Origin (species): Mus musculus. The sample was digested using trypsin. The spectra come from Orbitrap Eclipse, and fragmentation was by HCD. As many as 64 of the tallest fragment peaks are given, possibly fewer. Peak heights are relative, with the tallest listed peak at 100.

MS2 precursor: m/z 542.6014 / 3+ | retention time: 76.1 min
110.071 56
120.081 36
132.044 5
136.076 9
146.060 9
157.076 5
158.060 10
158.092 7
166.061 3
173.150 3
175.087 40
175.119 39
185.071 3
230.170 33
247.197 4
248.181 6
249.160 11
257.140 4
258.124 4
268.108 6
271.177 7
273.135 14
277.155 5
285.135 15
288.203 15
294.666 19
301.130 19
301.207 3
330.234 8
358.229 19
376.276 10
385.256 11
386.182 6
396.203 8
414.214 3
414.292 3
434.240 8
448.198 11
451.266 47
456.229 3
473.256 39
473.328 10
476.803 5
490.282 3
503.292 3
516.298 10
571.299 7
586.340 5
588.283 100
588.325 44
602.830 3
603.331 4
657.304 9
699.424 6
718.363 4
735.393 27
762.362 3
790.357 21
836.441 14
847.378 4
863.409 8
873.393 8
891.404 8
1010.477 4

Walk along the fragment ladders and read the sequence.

Neutral precursor mass: 1624.782 Da, from m/z 542.6014 at charge 3+.

y ions, from the C-terminus, starting at water plus a proton (19.018):
y1 175.119: +156.101 = R
y2 288.203: +113.084 = L/I
y3 451.266: +163.063 = Y
y4 588.325: +137.059 = H
y5 735.393: +147.068 = F
y6 836.441: +101.048 = T
Intact peptide (MH+) less the final y ion: 789.35 = a stretch of undetermined residues

Reading the b ions from the N-terminus, with a proton (1.007) as the start:
b1 358.229: +357.222 = Q with the terminal +229.16
b2 473.256: +115.027 = D
b3 588.283: +115.027 = D
b(n) 790.357: +202.074 = a gap that fits A + M, or D + S (order open)
b(n) 891.404: +101.047 = T

Combined: [TMT6plex]-QDD(202.074 Da)TFHYLR. These steps give only the mass of each gap. L stands for leucine or isoleucine, which have the same mass.

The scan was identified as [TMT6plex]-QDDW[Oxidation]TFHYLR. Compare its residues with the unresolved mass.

Gap 202.074 -> W[Oxidation] (202.074)
Peptide mass: 1624.784 Da (calculated).

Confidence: probable
What each peak is: imm H (110.071) | imm F (120.081) | imm Y (136.076) | y(1)-NH3 (158.092) | y(1) (175.119) | cleaved tag (230.170) | int(YL-CO) (249.160) | int(FH-CO) (257.140) | y(2)-NH3 (271.177) | int(HY-CO) (273.135) | int(YL) (277.155) | int(FH) (285.135) | y(2) (288.203) | y(4)^2+ (294.666) | int(HY) (301.130) | a(1) (330.234) | b(1) (358.229) | int(TFH) (386.182) | int(HYL) (414.214) | y(3)-NH3 (434.240) | int(FHY) (448.198) | y(3) (451.266) | b(2)-NH3 (456.229) | b(2) (473.256) | y(4)-NH3 (571.299) | b(3) (588.283) | y(4) (588.325) | y(5)-NH3 (718.363) | y(5) (735.393) | a(4) (762.362) | b(4) (790.357) | y(6) (836.441) | a(5) (863.409) | b(5)-H2O (873.393) | b(5) (891.404)